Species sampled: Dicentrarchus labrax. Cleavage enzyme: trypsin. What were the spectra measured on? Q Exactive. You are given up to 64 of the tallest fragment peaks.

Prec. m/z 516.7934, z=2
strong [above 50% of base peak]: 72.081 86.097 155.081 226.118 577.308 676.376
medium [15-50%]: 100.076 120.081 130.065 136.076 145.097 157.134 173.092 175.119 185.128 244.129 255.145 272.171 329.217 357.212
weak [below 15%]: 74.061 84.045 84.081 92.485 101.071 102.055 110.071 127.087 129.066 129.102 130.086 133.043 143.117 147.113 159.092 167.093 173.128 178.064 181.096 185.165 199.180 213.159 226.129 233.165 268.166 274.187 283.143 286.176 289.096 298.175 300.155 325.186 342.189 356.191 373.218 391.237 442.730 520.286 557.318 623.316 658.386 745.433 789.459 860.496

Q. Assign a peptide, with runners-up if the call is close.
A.
* ATALVGFTPR 99%

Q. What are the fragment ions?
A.
* 577.308 = y5
* 226.118 = b3-H2O
* 86.097 = immonium L/I
* 676.376 = y6
* 72.081 = immonium V
* 155.081 = b2-H2O
* 120.081 = immonium F
* 357.212 = b4
* 157.134 = int. AL-CO
* 244.129 = b3
* 255.145 = y2-NH3
* 173.092 = b2
* 272.171 = y2
* 175.119 = y1
* 329.217 = a4
* 145.097 = a2
* 185.128 = int. AL
* 789.459 = y7
* 520.286 = y4
* 185.165 = int. LV-CO
* 860.496 = y8
* 74.061 = immonium T
* 373.218 = y3
* 286.176 = int. TAL
* 356.191 = y3-NH3
* 213.159 = int. LV
* 268.166 = int. TAL-H2O

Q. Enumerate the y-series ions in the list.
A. y1, y2, y3, y4, y5, y6, y7 and y8.

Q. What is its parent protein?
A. Formiminotransferase cyclodeaminase N-terminal like 1 (ftcdnl1, A0A8C4GWY9), residues 311 to 320.

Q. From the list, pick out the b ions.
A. b2, b3 and b4.